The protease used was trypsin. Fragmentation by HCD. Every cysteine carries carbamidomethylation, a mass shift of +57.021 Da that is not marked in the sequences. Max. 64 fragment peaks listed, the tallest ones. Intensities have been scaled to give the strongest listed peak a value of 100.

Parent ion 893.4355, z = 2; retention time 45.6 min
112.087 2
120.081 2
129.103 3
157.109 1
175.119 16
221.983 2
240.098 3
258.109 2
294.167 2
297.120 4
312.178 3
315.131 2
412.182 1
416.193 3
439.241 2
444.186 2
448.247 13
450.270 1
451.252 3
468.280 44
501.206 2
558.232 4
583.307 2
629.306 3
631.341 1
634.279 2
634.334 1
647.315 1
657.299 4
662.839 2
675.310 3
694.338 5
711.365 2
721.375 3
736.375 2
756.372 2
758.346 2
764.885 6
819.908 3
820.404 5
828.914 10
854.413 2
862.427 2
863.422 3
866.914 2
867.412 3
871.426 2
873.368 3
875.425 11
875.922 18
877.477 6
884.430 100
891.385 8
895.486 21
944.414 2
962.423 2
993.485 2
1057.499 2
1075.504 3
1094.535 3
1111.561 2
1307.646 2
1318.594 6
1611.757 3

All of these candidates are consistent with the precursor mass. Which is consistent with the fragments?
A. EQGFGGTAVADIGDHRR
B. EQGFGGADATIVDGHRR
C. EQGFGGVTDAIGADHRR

Choose C, EQGFGGVTDAIGADHRR. Matched b and y ions stand at 12 for A, 11 for B and 20 for C.

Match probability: 0.99
Annotation:
mz,ion
112.087,imm(R-NH3)
120.081,imm(F)
157.109,y1-H2O
175.119,y1
240.098,b2-H2O
258.109,b2
294.167,HR internal
297.120,b3-H2O
315.131,b3
439.241,y8-H2O(2+)
444.186,b4-H2O
448.247,y8(2+)
450.270,y3-H2O
451.252,y3-NH3
468.280,y3
501.206,b5-H2O
558.232,b6-H2O
583.307,y4
634.334,y12(2+)
647.315,a7
657.299,b7-H2O
662.839,y13(2+)
675.310,b7
694.338,y6-NH3
711.365,y6
736.375,y14(2+)
756.372,y15-NH3(2+)
758.346,b8-H2O
764.885,y15(2+)
819.908,y16-H2O(2+)
820.404,y16-NH3(2+)
828.914,y16(2+)
873.368,b9-H2O
877.477,y8-H2O
884.430,prec-H2O(2+)
891.385,b9
895.486,y8
944.414,b10-H2O
962.423,b10
993.485,y9-NH3
1057.499,b11-H2O
1075.504,b11
1094.535,y10-NH3
1111.561,y10
1307.646,y13-NH3
1318.594,b14
1611.757,b16